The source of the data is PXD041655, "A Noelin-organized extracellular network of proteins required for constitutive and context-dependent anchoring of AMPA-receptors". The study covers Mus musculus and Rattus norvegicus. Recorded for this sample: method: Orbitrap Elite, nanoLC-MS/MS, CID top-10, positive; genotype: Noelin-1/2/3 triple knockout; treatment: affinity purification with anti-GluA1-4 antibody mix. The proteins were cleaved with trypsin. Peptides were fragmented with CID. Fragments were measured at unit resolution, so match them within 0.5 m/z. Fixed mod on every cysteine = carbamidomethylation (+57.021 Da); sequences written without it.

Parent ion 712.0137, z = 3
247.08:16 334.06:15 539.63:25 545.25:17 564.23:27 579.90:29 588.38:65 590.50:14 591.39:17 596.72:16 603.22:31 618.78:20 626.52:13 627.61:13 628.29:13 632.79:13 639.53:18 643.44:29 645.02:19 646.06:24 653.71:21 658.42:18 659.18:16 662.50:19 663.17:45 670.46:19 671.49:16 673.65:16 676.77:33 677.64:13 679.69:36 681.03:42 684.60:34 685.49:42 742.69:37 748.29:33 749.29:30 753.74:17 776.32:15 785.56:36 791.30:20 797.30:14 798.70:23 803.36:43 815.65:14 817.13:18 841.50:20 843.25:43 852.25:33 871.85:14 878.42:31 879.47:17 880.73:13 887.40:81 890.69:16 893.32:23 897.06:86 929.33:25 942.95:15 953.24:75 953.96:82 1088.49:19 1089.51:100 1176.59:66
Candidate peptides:
  STTAPAPESSPGFLQVSNDTK (probable)
Mods: none | Chemical formula: C91H144N24O35 | Monoisotopic mass: 2133.0226 Da | Taxon: Mus musculus
Marked peaks: [(564.23, "y5"), (603.22, "y11 2+"), (663.17, "y6"), (791.30, "y7"), (803.36, "y15 2+"), (887.40, "y17 2+"), (929.33, "b10")]